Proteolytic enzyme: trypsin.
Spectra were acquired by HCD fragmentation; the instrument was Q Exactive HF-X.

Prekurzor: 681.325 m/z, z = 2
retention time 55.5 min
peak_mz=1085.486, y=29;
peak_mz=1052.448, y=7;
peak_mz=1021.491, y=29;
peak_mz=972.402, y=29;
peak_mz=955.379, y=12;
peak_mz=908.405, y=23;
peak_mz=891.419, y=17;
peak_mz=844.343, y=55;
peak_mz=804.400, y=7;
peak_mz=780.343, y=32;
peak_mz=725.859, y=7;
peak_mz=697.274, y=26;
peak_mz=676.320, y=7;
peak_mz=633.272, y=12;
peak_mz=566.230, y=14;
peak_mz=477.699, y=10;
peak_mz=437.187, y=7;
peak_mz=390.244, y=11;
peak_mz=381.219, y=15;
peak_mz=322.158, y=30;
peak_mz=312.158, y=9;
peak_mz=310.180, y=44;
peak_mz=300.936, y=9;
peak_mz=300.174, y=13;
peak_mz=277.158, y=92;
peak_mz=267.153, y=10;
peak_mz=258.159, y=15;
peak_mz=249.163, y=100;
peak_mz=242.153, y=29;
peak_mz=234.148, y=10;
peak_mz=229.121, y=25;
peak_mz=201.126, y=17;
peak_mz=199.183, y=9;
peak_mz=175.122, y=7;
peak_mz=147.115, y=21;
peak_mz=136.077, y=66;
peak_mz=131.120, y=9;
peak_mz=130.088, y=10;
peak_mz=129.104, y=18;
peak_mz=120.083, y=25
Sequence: YLLQFMEDM(ox)R
Confidence: 99%
Mods: oxidation on M9 | Molecular formula: C60H92N14O18S2 | Share of listed intensity explained: 71% | Bond coverage: 8 of 9 | Neutral mass: 1360.635 Da | Stretches of unproven order: Y1-L2
Fragment assignments: 249.16 [a2], 277.16 [b2], 136.08 [immonium Y], 844.34 [y6], 780.34 [y6-64], 322.16 [y2], 1021.49 [y8-64], 242.15 [internal LQ], 1085.49 [y8], 972.40 [y7], 697.27 [y5], 120.08 [immonium F], 908.41 [y7-64], 258.16 [y2-64], 566.23 [y4], 955.38 [y7-17], 633.27 [y5-64], 390.24 [b3], 477.70 [y7-18^2+], 437.19 [y3], 175.12 [y1]